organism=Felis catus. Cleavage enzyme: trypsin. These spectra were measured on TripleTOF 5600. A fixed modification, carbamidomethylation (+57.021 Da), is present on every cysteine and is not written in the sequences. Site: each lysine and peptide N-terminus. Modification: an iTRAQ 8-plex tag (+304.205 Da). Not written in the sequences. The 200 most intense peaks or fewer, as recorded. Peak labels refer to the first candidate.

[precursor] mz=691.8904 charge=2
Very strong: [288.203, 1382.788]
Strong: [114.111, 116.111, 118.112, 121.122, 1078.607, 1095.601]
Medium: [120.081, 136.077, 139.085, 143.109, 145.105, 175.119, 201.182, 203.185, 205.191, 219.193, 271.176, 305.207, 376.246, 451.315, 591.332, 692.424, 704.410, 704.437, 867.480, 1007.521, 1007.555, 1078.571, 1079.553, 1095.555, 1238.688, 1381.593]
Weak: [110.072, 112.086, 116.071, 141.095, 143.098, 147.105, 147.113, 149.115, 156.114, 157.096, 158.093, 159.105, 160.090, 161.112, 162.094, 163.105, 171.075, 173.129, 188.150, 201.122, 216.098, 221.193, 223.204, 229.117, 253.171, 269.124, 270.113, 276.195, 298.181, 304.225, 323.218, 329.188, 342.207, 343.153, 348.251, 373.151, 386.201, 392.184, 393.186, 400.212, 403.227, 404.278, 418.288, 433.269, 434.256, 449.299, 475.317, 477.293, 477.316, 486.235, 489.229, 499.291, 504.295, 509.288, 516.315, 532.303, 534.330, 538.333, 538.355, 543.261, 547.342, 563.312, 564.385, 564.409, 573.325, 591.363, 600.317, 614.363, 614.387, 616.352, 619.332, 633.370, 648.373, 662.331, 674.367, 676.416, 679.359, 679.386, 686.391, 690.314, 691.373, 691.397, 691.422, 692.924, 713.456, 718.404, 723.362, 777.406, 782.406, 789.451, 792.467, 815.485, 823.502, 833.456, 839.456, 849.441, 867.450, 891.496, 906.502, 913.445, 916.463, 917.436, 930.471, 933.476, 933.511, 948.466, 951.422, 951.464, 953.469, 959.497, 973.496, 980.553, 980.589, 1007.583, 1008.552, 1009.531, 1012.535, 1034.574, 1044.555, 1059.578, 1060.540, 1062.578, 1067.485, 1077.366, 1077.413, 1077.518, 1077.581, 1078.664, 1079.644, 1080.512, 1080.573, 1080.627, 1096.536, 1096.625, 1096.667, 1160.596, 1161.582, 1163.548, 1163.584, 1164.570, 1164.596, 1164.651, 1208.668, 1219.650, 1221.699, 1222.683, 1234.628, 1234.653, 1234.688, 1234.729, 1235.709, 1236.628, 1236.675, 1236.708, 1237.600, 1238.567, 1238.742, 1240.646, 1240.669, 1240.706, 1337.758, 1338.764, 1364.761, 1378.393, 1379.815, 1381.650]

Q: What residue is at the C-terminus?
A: The residue is arginine (R).

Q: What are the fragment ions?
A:
175.12  y_1 +R
288.20  y_2 +L
403.23  y_3 +D
516.32  y_4 +L
679.39  y_5 +Y
792.47  y_6 +L
906.50  y_7 +N
1007.56  y_8 +T
376.25  b_1 +A
477.29  b_2 +T
591.33  b_3 +N
704.44  b_4 +L
867.48  b_5 +Y
980.55  b_6 +L
1095.60  b_7 +D
1208.67  b_8 +L
158.09  y_1-NH3
271.18  y_2-NH3
386.20  y_3-NH3
499.29  y_4-NH3
573.33  b_3-H2O
1077.58  b_7-H2O
1078.57  b_7-NH3
348.25  a_1
449.30  a_2
1382.79  precursor
201.12  internal-LD-CO
216.10  internal-TN
229.12  internal-LD
392.18  internal-YLD
112.09  imm. R-NH3
136.08  imm. Y
114.11  reporter
116.11  reporter
118.11  reporter
121.12  reporter
1008.55  y_8 isotope

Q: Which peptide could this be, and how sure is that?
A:
1. ATNLYLDLR | 0.90

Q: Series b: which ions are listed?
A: b1, b2, b3, b4, b5, b6, b7 and b8.

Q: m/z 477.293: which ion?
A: m/z 477.293, ion b_2, the first 2 residues (AT), charge 1+.

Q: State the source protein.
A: EGF domain-specific O-linked N-acetylglucosamine transferase (EOGT, A0ABI7W5S2), residues 164 to 172.